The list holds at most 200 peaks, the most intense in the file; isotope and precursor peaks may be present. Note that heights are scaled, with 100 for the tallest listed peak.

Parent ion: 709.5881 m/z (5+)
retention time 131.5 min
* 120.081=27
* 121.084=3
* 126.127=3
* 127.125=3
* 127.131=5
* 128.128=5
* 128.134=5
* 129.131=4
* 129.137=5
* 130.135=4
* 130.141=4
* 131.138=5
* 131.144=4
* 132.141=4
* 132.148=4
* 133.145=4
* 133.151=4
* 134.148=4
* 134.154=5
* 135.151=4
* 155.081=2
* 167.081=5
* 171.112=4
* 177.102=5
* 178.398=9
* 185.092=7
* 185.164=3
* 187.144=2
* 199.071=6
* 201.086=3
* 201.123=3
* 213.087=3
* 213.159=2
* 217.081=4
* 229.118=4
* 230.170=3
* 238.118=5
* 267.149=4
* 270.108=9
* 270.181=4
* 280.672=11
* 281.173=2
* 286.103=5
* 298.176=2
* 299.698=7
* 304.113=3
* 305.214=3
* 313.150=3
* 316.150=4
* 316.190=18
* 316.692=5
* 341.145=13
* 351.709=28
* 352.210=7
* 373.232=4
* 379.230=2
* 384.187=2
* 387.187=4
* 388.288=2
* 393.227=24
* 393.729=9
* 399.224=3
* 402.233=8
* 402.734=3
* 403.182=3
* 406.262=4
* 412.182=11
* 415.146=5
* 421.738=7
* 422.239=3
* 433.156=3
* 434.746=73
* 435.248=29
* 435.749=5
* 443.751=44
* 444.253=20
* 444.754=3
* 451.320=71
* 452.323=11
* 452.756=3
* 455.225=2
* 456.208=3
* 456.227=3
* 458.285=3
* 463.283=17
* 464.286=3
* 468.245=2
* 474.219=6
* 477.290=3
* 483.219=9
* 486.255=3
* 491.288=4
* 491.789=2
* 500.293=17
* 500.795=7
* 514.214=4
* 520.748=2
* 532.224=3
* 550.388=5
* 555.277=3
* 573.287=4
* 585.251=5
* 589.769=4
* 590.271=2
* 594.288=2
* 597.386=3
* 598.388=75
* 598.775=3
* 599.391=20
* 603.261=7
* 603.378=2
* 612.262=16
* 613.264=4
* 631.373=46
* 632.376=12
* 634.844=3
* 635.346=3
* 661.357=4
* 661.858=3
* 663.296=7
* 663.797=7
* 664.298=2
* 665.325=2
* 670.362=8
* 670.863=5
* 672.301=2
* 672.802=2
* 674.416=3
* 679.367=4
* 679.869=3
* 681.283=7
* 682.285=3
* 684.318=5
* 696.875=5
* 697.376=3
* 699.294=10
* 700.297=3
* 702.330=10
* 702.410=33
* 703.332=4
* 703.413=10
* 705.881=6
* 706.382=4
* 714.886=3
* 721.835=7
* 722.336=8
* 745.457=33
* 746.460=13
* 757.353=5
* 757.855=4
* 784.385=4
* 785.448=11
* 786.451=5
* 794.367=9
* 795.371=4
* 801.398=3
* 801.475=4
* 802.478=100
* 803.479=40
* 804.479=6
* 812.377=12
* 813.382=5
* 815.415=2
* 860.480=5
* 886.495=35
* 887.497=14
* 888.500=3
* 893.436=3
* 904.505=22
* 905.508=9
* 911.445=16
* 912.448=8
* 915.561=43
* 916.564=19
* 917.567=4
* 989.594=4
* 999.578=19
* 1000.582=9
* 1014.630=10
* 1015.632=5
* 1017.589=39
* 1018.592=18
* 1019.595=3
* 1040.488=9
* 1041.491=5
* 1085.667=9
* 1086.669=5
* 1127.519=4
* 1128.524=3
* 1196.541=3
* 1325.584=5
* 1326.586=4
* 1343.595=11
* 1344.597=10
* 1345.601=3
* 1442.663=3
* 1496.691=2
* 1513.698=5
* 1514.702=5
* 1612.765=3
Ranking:
- (tmtpro)-TGPAATTLPDGAAAESLVESSEVAVIGFFK(tmtpro): 90%
From protein: Protein disulfide-isomerase (P4HB, P07237); Position in protein: 133-162; Organism: Homo sapiens; Measured neutral mass: 3542.904 Da
Assignments:
- immonium F, 120.081
- immonium F iso1, 121.084
- reporter, 126.127
- reporter, 127.125
- reporter, 127.131
- reporter, 128.128
- reporter, 128.134
- reporter, 129.131
- reporter, 129.137
- reporter, 130.135
- reporter, 130.141
- reporter, 131.138
- reporter, 131.144
- reporter, 132.141
- reporter, 132.148
- reporter, 133.145
- reporter, 133.151
- reporter, 134.148
- reporter, 134.154
- reporter, 135.151
- internal GP, 155.081
- internal VA, 171.112
- internal PD-CO, 185.092
- internal LV-CO, 185.164
- internal ES-H2O, 199.071
- internal AE, 201.086
- internal SL, 201.123
- internal PD, 213.087
- internal LV, 213.159
- internal ES, 217.081
- internal VE, 229.118
- internal PDG, 270.108
- internal VAV, 270.181
- internal ESS-H2O, 286.103
- y2²⁺, 299.698
- internal ESS, 304.113
- tag ion, 305.214
- internal VES, 316.150
- internal PDGA, 341.145
- y3²⁺, 373.232
- internal SEVA, 387.187
- y4-NH3²⁺, 393.227
- y4-NH3²⁺ iso1, 393.729
- internal EVAV, 399.224
- internal VESS, 403.182
- b1, 406.262
- internal PDGAA, 412.182
- internal ESSE, 433.156
- y1, 451.320
- y1 iso1, 452.323
- y5²⁺, 458.285
- b2, 463.283
- b2 iso1, 464.286
- internal PDGAAA, 483.219
- y2, 598.388
- y2 iso1, 599.391
- a4, 603.378
- b4, 631.373
- b4 iso1, 632.376
- a5, 674.416
- b5, 702.410
- b5 iso1, 703.413
- y3, 745.457
- y3 iso1, 746.460
- b6-H2O, 785.448
- b6-H2O iso1, 786.451
- y4, 802.478
- y4 iso1, 803.479
- y4 iso2, 804.479
- b7-H2O, 886.495
- b7-H2O iso1, 887.497
- b7-H2O iso2, 888.500
- b7, 904.505
- b7 iso1, 905.508
- y5, 915.561
- y5 iso1, 916.564
- y5 iso2, 917.567
- a8, 989.594
- b8-H2O, 999.578
- b8-H2O iso1, 1000.582
- y6, 1014.630
- y6 iso1, 1015.632
- b8, 1017.589
- b8 iso1, 1018.592
- b8 iso2, 1019.595
- y7, 1085.667
- y7 iso1, 1086.669

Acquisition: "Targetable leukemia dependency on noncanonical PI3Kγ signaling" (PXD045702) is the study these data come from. organism=Homo sapiens. The sample: extract: phosphopeptide enrichment (Fe-NTA). Peptides were produced with trypsin as the protease. The spectra come from Orbitrap Fusion Lumos, and fragmentation was by HCD.